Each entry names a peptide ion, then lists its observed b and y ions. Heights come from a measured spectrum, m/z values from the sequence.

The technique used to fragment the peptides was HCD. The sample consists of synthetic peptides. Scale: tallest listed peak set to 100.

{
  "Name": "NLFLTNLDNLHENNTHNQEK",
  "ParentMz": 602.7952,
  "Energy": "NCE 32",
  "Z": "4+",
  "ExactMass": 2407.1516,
  "peakList": [[147.113,10,"y1"],[228.134,68,"b2"],[276.155,3,"y2"],[328.162,2,"y5²⁺"],[375.203,47,"b3"],[404.214,6,"y3"],[493.231,3,"y12³⁺"],[531.573,2,"y13³⁺"],[557.250,3,"y9²⁺"],[569.268,7,"y14³⁺"],[607.282,7,"y15³⁺"],[625.779,25,"y10²⁺"],[640.965,17,"y16³⁺"],[655.316,13,"y5"],[682.321,15,"y11²⁺"],[739.343,28,"y12²⁺"],[756.363,10,"y6"],[796.856,68,"y13²⁺"],[853.398,51,"y14²⁺"],[870.406,7,"y7"],[910.420,56,"y15²⁺"],[960.943,100,"y16²⁺"],[984.449,8,"y8"],[1017.485,13,"y17²⁺"],[1113.492,16,"y9"],[1250.551,12,"y10"]]
}

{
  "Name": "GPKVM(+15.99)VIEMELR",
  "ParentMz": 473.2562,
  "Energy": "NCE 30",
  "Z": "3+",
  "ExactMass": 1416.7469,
  "peakList": [[155.081,2,"b2"],[175.119,13,"y1"],[265.144,17,"b5²⁺"],[288.203,23,"y2"],[314.678,6,"b6²⁺"],[382.245,6,"b4"],[417.246,11,"y3"],[445.244,1,"y7²⁺"],[529.280,33,"b5"],[548.286,34,"y4"],[628.349,58,"b6"],[632.344,1,"y10²⁺"],[677.329,100,"y5"],[741.433,4,"b7"],[790.413,15,"y6"],[889.481,1,"y7"]]
}

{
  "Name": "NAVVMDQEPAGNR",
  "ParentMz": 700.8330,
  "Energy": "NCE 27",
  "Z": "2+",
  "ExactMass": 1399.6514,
  "peakList": [[175.119,2,"y1"],[186.087,34,"b2"],[285.156,100,"b3"],[289.162,1,"y2"],[346.183,5,"y3"],[384.224,27,"b4"],[417.220,2,"y4"],[509.225,6,"y9²⁺"],[514.273,43,"y5"],[515.265,8,"b5"],[558.759,4,"y10²⁺"],[608.293,3,"y11²⁺"],[643.316,14,"y6"],[758.350,2,"b7"],[771.374,22,"y7"],[886.401,41,"y8"],[887.393,11,"b8"],[1017.442,86,"y9"],[1116.510,97,"y10"],[1215.579,14,"y11"]]
}

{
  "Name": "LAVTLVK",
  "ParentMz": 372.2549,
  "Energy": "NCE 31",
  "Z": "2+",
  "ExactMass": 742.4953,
  "peakList": [[147.113,100,"y1"],[185.128,14,"b2"],[246.181,36,"y2"],[359.265,24,"y3"],[385.245,82,"b4"],[460.313,13,"y4"],[498.329,22,"b5"],[559.381,17,"y5"],[630.419,19,"y6"]]
}

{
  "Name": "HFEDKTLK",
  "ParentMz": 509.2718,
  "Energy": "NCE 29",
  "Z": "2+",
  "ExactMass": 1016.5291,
  "peakList": [[147.113,89,"y1"],[285.135,61,"b2"],[436.219,18,"b7²⁺"],[529.204,22,"b4"],[733.409,61,"y6"],[880.477,100,"y7"]]
}

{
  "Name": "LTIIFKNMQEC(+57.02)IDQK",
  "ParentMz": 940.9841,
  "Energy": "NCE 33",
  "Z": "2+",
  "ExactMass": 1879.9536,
  "peakList": [[147.113,27,"y1"],[215.139,98,"b2"],[275.171,77,"y2"],[328.223,88,"b3"],[390.198,57,"y3"],[441.307,39,"b4"],[503.282,25,"y4"],[647.300,18,"y10²⁺"],[663.313,40,"y5"],[720.834,28,"y11²⁺"],[792.356,42,"y6"],[830.513,16,"b7"],[920.414,32,"y7"],[1051.455,41,"y8"],[1165.498,100,"y9"],[1293.593,53,"y10"],[1440.661,62,"y11"]]
}

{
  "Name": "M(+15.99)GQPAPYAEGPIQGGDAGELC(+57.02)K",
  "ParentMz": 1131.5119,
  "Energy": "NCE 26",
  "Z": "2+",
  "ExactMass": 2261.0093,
  "peakList": [[147.113,2,"y1"],[205.064,7,"b2"],[307.143,9,"y2"],[333.123,49,"b3"],[420.228,7,"y3"],[430.175,4,"b4"],[501.213,36,"b5"],[549.270,2,"y4"],[598.265,1,"b6"],[606.292,7,"y5"],[677.329,12,"y6"],[751.351,1,"y15²⁺"],[761.329,6,"b7"],[792.356,3,"y7"],[832.366,8,"b8"],[849.377,3,"y8"],[881.409,46,"y17²⁺"],[906.399,22,"y9"],[916.928,2,"y18²⁺"],[961.408,11,"b9"],[965.454,100,"y19²⁺"],[1018.430,5,"b10"],[1029.484,8,"y20²⁺"],[1034.457,11,"y10"],[1057.994,2,"y21²⁺"],[1147.541,2,"y11"],[1228.567,5,"b12"],[1244.594,16,"y12"],[1301.615,40,"y13"],[1356.625,5,"b13"],[1413.647,1,"b14"],[1430.658,20,"y14"],[1501.695,17,"y15"],[1585.695,1,"b16"],[1656.732,1,"b17"],[1664.758,3,"y16"],[1761.811,58,"y17"],[1832.848,3,"y18"],[1929.901,23,"y19"]]
}

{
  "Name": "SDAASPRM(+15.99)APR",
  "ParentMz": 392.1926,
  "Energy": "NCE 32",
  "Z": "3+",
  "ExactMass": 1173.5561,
  "peakList": [[175.119,40,"y1"],[203.066,100,"b2"],[272.172,14,"y2"],[274.103,23,"b3"],[343.209,12,"y3"],[372.203,11,"y6²⁺"],[415.719,21,"y7²⁺"],[451.237,56,"y8²⁺"],[486.756,96,"y9²⁺"],[544.269,39,"y10²⁺"]]
}

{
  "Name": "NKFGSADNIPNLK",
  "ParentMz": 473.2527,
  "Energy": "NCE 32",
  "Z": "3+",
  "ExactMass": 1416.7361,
  "peakList": [[147.113,6,"y1"],[236.150,5,"y4²⁺"],[243.145,7,"b2"],[260.197,12,"y2"],[360.669,1,"b7²⁺"],[374.240,11,"y3"],[390.214,6,"b3"],[417.691,1,"b8²⁺"],[447.235,2,"b4"],[471.293,100,"y4"],[534.267,5,"b5"],[584.377,6,"y5"],[605.304,4,"b6"],[698.420,4,"y6"],[720.331,11,"b7"],[813.446,2,"y7"],[834.374,22,"b8"],[884.484,1,"y8"],[947.458,1,"b9"]]
}